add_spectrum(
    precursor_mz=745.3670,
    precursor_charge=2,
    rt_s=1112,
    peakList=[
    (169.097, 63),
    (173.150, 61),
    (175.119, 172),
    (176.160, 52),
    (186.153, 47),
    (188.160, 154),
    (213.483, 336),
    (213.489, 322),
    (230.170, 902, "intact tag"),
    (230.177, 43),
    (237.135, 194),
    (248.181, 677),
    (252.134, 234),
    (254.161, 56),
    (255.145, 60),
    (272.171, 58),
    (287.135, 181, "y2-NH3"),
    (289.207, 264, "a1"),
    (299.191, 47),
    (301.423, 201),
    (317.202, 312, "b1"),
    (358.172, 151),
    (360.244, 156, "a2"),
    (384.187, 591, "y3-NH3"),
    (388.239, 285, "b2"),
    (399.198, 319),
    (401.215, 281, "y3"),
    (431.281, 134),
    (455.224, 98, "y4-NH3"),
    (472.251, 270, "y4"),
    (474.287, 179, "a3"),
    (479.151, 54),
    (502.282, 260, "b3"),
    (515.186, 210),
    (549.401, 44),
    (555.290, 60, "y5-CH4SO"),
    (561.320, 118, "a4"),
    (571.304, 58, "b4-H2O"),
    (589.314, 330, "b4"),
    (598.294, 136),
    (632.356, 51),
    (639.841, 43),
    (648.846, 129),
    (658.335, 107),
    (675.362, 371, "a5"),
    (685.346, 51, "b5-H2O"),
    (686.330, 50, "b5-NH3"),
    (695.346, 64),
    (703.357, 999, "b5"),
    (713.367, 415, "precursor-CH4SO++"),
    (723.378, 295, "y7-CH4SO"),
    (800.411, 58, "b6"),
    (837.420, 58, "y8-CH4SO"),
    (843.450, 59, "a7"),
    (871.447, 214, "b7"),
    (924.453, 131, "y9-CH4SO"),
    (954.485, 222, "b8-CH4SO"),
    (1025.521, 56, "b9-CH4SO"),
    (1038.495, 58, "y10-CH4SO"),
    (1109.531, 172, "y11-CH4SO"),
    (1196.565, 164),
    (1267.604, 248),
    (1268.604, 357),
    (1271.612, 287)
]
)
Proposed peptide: [+229.1629]-SANSNPAM[+15.9949]APRE
Conf.: 98%
Modified residues: a TMT 6/10/11-plex tag on the N-terminus and oxidation on M8
Calculated monoisotopic mass: 1488.7194 Da
Precursor error: +0.0 ppm
Share of listed intensity explained: 59%
Cleavages seen: 9 of 11
Protein: Somatostatin (Sst, P60041)
Protein positions: 89-100
Organism: Mus musculus
Observed mass: 1488.719 Da
Stretches of unproven order: P10-E12

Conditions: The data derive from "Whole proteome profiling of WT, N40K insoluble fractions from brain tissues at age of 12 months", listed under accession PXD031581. Sample species: Mus musculus. Recorded for this sample: run type: fraction series; material: hippocampus; time: 12 months of age; extract: RIPA-insoluble fraction (8 M urea, 2% SDS); tmt mix: wild type and N40K transgenic; fraction: 25. Proteins were digested with trypsin. Instrument: Q Exactive HF (fragmentation by HCD).